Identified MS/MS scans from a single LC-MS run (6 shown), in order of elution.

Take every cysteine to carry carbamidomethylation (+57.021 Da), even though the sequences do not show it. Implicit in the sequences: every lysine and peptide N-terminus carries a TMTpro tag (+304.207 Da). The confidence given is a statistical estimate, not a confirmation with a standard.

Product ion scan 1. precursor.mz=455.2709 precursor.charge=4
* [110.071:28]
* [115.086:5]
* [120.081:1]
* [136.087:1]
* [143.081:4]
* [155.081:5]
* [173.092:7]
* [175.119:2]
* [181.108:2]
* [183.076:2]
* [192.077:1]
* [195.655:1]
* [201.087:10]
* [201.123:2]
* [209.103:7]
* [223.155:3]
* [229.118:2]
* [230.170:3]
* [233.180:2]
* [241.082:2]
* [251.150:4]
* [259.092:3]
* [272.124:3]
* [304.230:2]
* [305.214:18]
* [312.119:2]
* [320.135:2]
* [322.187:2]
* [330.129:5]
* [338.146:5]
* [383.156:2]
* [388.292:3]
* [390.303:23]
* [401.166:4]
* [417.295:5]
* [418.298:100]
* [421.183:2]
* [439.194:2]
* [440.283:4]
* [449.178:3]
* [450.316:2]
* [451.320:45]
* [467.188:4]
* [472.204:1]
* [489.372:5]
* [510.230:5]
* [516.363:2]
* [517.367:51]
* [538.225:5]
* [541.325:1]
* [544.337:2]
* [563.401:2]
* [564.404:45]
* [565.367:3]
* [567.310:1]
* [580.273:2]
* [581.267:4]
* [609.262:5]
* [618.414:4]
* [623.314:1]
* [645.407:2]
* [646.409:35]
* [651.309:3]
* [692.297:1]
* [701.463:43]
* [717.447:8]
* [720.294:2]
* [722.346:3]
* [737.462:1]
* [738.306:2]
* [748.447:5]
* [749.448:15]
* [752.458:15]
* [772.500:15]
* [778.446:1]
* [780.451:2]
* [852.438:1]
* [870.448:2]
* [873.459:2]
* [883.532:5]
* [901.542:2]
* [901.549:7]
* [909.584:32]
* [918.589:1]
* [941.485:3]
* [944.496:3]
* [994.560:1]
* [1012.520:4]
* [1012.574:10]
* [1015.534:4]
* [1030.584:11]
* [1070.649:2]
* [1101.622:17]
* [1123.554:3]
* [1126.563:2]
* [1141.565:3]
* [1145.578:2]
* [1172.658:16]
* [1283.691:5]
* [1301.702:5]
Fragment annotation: 110.071 is immonium H, 115.086 is int. AA-CO, 143.081 is int. AA, 173.092 is int. EA-CO, 181.108 is int. AH-CO, 183.076 is int. EA-H2O, 201.087 is int. EA, 201.123 is int. VE-CO, 209.103 is int. AH, 223.155 is int. HL-CO, 229.118 is int. VE, 241.082 is int. EE-H2O, 251.150 is int. HL, 259.092 is int. EE, 272.124 is int. EAA, 305.214 is cleaved tag, 312.119 is int. AEE-H2O, 320.135 is int. EAH-H2O, 322.187 is int. AHL, 330.129 is int. AEE, 338.146 is int. EAH, 390.303 is a1, 401.166 is int. EAAE, 418.298 is b1, 451.320 is y1, 467.188 is int. EEAH, 489.372 is a2, 517.367 is b2, 564.404 is y2, 618.414 is a3, 646.409 is b3, 701.463 is y3, 717.447 is b4, 772.500 is y4, 883.532 is y5-H2O, 901.542 is y5, 1012.574 is y6-H2O, 1030.584 is y6, 1101.622 is y7, 1172.658 is y8, 1283.691 is y9-H2O, 1301.702 is y9
Peptide call: LVEAAEEAHLK (0.99)
PTMs: only the fixed ones; Formula: C69[13C]14H138N16[15N]4O24; Monoisotopic mass: 1817.0544 Da; Matched intensity: 74%; Cleavages seen: 10 of 10; Order taken from the database: none

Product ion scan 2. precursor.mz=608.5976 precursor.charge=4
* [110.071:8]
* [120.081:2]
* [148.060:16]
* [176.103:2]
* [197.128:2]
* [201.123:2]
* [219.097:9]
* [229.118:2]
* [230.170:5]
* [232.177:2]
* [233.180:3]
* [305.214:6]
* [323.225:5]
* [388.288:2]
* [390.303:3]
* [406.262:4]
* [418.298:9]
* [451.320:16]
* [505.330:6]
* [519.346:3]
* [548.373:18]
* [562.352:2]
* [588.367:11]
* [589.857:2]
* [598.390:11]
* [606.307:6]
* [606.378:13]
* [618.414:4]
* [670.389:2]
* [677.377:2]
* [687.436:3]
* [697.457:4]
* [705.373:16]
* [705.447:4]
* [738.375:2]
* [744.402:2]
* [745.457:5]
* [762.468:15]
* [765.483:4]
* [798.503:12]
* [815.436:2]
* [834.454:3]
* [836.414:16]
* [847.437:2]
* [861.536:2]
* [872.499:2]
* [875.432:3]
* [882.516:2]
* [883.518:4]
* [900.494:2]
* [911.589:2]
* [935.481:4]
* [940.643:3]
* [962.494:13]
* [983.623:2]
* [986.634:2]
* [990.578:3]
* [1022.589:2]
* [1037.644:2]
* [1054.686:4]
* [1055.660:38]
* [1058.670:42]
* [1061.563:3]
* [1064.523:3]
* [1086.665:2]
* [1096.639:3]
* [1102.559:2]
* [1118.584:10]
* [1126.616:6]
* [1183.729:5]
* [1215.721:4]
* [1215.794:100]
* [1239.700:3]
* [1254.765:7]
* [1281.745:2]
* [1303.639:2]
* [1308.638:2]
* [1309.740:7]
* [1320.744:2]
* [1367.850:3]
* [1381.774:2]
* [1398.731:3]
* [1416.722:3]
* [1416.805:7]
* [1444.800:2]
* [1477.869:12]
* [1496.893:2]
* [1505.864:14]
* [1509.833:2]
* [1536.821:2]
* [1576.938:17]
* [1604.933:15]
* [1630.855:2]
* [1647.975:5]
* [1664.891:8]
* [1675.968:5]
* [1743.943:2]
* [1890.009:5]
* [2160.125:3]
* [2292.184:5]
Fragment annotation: 305.214 is cleaved tag, 451.320 is y1, 606.307 is b3, 677.377 is a4, 705.373 is b4, 836.414 is b5, 935.481 is b6, 940.643 is y3, 1054.686 is y4, 1064.523 is b7, 1183.729 is y5, 1254.765 is y6, 1367.850 is y7, 1496.893 is y8
Peptide call: GDEVMVELAENGKK (0.90)
PTMs: only the fixed ones; Formula: C87[13C]21H182N20[15N]6O33S; Monoisotopic mass: 2430.3610 Da; Matched intensity: 14%; Cleavages seen: 10 of 13; Order taken from the database: G1-E3, G12-K13

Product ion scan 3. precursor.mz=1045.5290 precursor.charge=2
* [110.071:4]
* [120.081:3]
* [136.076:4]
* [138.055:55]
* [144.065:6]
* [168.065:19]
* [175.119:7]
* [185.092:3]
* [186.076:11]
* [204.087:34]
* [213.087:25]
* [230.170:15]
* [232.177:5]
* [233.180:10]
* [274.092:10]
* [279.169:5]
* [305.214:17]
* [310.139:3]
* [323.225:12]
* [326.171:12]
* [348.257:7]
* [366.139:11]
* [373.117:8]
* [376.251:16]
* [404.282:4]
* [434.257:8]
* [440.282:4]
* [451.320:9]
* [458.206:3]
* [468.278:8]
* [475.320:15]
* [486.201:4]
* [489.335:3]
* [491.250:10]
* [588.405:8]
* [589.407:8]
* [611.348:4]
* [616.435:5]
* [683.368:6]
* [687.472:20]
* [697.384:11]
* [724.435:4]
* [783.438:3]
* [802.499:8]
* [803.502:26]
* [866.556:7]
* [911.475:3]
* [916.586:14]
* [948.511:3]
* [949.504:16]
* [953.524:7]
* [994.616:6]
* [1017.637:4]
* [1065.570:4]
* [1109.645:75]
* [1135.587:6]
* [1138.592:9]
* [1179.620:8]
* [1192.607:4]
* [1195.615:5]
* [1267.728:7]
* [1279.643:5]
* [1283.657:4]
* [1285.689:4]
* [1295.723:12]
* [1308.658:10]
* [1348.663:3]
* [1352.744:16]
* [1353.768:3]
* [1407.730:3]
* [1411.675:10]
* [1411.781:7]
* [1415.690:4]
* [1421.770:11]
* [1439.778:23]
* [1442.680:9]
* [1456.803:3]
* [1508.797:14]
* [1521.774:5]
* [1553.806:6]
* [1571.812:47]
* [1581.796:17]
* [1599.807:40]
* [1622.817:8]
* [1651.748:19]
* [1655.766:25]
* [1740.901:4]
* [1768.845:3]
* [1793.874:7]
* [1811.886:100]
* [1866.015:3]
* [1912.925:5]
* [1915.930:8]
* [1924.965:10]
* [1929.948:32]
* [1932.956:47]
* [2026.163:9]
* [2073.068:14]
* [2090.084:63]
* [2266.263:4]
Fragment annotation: 120.081 is immonium F, 279.169 is y2, 305.214 is cleaved tag, 326.171 is int. PDI, 373.117 is int. CPD, 434.257 is b1, 486.201 is int. CPDI, 491.250 is y4, 866.556 is b2, 994.616 is b3, 1109.645 is b4, 1267.728 is a5, 1295.723 is b5, 1352.744 is b6, 1411.781 is a7, 1421.770 is b7-H2O, 1439.778 is b7, 1571.812 is a8, 1581.796 is b8-H2O, 1599.807 is b8, 1793.874 is b10-H2O, 1811.886 is b10, 1924.965 is b11
Peptide call: EKQDWGSCPDIF (0.99)
PTMs: only the fixed ones; Formula: C81[13C]14H142N18[15N]4O28S; Monoisotopic mass: 2089.0436 Da; Matched intensity: 36%; Cleavages seen: 10 of 11; Order taken from the database: P9-D10

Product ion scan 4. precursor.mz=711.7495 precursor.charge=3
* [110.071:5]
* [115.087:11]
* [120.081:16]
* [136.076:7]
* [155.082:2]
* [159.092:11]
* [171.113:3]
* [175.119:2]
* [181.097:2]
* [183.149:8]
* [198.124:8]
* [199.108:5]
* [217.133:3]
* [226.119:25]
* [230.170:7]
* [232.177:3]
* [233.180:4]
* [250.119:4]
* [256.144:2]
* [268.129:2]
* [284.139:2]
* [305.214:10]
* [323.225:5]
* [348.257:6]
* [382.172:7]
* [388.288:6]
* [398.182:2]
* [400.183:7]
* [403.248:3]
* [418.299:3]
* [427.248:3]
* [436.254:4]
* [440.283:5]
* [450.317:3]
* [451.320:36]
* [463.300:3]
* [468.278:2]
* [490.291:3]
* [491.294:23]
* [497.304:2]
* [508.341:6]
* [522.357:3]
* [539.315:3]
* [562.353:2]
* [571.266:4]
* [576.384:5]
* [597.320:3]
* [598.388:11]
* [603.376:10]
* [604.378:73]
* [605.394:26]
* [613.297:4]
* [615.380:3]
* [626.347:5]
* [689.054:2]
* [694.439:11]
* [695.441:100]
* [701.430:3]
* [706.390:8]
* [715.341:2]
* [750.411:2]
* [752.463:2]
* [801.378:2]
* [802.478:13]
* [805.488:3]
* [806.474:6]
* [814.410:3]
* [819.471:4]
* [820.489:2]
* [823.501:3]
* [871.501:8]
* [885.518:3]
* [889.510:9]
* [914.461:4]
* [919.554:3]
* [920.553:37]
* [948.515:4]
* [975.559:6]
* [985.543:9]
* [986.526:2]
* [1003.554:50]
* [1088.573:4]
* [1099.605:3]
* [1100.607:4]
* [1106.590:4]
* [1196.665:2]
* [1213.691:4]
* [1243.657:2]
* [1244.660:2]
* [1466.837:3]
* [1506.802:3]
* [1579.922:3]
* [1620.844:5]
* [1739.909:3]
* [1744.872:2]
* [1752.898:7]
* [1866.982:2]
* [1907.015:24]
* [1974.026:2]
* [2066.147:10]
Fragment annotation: 120.081 is immonium F, 159.092 is immonium W, 171.113 is int. PT-CO, 181.097 is int. PT-H2O, 198.124 is int. PQ-CO, 199.108 is int. PT, 226.119 is int. PQ, 305.214 is cleaved tag, 400.183 is int. PTSN, 436.254 is int. PLPQ, 451.320 is y1, 463.300 is a1, 491.294 is b1, 576.384 is a2, 598.388 is y2, 604.378 is b2, 695.441 is y3, 701.430 is b3, 802.478 is b4, 805.488 is y4-H2O, 806.474 is y4-NH3, 823.501 is y4, 871.501 is b5-H2O, 889.510 is b5, 920.553 is y5, 975.559 is a6, 985.543 is b6-H2O, 986.526 is b6-NH3, 1003.554 is b6, 1100.607 is b7, 1196.665 is b8-NH3, 1213.691 is b8
Peptide call: WIPTSNPLPQPFK (0.99)
PTMs: only the fixed ones; Formula: C90[13C]14H159N19[15N]4O24; Monoisotopic mass: 2132.2279 Da; Matched intensity: 61%; Cleavages seen: 12 of 12; Order taken from the database: none

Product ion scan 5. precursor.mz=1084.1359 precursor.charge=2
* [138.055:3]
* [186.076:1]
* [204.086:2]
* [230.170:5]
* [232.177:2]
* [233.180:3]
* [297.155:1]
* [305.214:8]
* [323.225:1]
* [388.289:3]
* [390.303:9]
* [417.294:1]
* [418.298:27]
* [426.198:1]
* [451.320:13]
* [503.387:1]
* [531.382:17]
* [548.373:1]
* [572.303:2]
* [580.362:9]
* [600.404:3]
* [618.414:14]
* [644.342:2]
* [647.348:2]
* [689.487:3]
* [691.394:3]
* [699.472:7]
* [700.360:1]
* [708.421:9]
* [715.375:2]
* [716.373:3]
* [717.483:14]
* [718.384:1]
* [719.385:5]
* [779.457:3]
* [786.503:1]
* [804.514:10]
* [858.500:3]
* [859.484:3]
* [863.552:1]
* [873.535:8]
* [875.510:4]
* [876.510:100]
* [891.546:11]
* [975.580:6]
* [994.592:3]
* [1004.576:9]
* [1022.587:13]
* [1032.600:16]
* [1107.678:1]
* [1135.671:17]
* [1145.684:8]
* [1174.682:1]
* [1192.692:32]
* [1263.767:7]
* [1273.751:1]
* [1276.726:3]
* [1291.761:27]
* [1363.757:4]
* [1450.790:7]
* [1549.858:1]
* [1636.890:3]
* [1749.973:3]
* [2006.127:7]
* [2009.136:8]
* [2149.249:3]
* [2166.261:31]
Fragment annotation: 297.155 is int. PAQ, 305.214 is cleaved tag, 390.303 is a1, 418.298 is b1, 426.198 is int. PAQE, 451.320 is y1, 503.387 is a2, 531.382 is b2, 580.362 is y2, 600.404 is b3-H2O, 618.414 is b3, 689.487 is a4, 691.394 is y3-NH3, 699.472 is b4-H2O, 708.421 is y3, 717.483 is b4, 779.457 is y4, 786.503 is b5-H2O, 804.514 is b5, 858.500 is y5-H2O, 859.484 is y5-NH3, 863.552 is a6, 873.535 is b6-H2O, 876.510 is y5, 891.546 is b6, 975.580 is y6, 994.592 is a7, 1004.576 is b7-H2O, 1022.587 is b7, 1032.600 is y7, 1107.678 is a8, 1135.671 is b8, 1145.684 is y8, 1174.682 is b9-H2O, 1192.692 is b9, 1263.767 is a10, 1273.751 is b10-H2O, 1276.726 is y9, 1291.761 is b10, 1363.757 is y10, 1450.790 is y11, 1549.858 is y12, 1636.890 is y13, 1749.973 is y14
Peptide call: IISVSSMLGVPAQEK (0.99)
PTMs: only the fixed ones; Formula: C84[13C]14H169N19[15N]4O28S; Monoisotopic mass: 2166.2579 Da; Matched intensity: 83%; Cleavages seen: 14 of 14; Order taken from the database: none

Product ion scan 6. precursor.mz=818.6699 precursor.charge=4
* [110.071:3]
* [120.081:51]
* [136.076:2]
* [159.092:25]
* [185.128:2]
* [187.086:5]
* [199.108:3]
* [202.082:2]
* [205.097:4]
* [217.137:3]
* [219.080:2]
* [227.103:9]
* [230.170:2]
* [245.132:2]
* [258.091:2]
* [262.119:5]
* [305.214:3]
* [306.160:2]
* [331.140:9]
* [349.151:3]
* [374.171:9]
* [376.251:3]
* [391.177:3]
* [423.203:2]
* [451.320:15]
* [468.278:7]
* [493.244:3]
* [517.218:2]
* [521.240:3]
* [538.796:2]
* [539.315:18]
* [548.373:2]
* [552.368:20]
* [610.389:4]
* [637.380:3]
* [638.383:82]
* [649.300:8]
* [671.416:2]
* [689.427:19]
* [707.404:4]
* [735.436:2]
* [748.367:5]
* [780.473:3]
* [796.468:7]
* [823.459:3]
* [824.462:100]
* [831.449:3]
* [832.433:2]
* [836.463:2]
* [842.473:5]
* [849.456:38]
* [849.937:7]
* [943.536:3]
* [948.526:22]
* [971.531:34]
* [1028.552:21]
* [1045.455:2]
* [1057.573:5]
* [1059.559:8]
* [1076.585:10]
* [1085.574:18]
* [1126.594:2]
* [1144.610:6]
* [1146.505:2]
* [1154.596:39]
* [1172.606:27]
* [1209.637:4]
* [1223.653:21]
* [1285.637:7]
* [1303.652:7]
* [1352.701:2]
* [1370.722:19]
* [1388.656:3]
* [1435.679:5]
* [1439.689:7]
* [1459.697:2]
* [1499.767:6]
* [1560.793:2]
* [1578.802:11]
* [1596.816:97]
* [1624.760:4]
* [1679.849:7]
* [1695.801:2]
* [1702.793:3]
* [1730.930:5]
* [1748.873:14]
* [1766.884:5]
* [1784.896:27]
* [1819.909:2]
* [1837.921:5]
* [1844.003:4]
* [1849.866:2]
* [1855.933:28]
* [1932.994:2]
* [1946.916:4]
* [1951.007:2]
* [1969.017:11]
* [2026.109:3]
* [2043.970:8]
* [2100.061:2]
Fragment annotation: 110.071 is immonium H, 120.081 is immonium F, 136.076 is immonium Y, 159.092 is immonium W, 185.128 is int. LA, 199.108 is int. TP, 202.082 is int. GGS, 205.097 is int. FG, 217.137 is int. ML-CO, 219.080 is int. SM, 227.103 is int. PE, 245.132 is int. ML, 262.119 is int. FGG, 305.214 is cleaved tag, 349.151 is int. FGGS, 374.171 is int. PEF, 391.177 is int. WFG, 423.203 is int. FFQ, 451.320 is y1, 468.278 is b1, 521.240 is int. PEFF, 538.796 is y6++, 539.315 is b2, 552.368 is y2, 610.389 is a3, 638.383 is b3, 649.300 is int. PEFFQ, 671.416 is y3-H2O, 689.427 is y3, 748.367 is int. PEFFQV, 796.468 is a4, 824.462 is b4, 831.449 is y4-H2O, 832.433 is y4-NH3, 849.456 is y4, 943.536 is a5, 948.526 is y5, 971.531 is b5, 1028.552 is b6, 1057.573 is a7, 1059.559 is y6-NH3, 1076.585 is y6, 1085.574 is b7, 1144.610 is a8, 1154.596 is b8-H2O, 1172.606 is b8, 1223.653 is y7, 1285.637 is b9-H2O, 1303.652 is b9, 1352.701 is y8-H2O, 1370.722 is y8, 1499.767 is y9, 1578.802 is y10-H2O, 1596.816 is y10, 1679.849 is y11-H2O, 1766.884 is y12-H2O, 1784.896 is y12, 1837.921 is y13-H2O, 1855.933 is y13, 1951.007 is y14-H2O, 1969.017 is y14, 2100.061 is y15
Peptide call: YAVWFGGSMLASTPEFFQVCHTK (0.99)
PTMs: only the fixed ones; Formula: C140[13C]14H225N31[15N]4O39S2; Monoisotopic mass: 3270.6491 Da; Matched intensity: 86%; Cleavages seen: 21 of 22; Order taken from the database: S12-T13

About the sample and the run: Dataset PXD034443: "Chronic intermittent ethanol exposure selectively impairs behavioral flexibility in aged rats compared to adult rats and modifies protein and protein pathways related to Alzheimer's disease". The sample analysed here came from Rattus norvegicus. Protein cleavage by trypsin. Run on Q Exactive HF.